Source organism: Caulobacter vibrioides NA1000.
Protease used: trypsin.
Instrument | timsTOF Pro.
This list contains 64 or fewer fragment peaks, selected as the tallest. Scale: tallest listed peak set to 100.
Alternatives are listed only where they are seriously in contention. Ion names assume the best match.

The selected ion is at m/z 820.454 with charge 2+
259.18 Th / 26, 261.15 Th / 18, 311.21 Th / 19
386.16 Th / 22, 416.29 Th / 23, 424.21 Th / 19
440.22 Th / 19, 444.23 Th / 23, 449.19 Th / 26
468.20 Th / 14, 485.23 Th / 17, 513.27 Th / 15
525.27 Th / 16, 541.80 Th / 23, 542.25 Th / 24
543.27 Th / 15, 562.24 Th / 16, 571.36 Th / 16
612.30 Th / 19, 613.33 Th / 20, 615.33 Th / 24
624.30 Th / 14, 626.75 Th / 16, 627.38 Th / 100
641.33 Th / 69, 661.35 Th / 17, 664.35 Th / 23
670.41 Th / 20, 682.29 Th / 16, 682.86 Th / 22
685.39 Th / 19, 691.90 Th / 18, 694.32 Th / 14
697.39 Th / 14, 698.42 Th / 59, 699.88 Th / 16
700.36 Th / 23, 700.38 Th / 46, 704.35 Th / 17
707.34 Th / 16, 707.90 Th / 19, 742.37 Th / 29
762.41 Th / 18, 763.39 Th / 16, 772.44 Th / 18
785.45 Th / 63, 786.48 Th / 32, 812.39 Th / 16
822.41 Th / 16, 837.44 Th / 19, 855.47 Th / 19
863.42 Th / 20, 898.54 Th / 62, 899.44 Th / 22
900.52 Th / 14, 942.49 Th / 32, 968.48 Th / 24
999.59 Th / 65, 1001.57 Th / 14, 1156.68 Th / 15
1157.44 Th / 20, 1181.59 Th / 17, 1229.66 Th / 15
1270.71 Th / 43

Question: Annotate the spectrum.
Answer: 261.15: y3 +GGK | 627.38: y7 | 698.42: y8 +A | 785.45: y9 +S | 898.54: y10 +L | 999.59: y11 +T | 1270.71: y14 +DGV | 699.88: y15²⁺ +Q | 485.23: b5 | 542.25: b6 +G | 641.33: b7 +V | 742.37: b8 +T | 855.47: b9 +L | 942.49: b10 +S | 762.41: y17-NH3²⁺ | 468.20: b5-NH3 | 624.30: b7-NH3 | 837.44: b9-H2O | 613.33: a7

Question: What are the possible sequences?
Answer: {"VAAQDGVTLSAGPLVGGK": 0.99}

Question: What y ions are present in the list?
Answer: y3, y7, y8, y9, y10, y11, y14 and y15.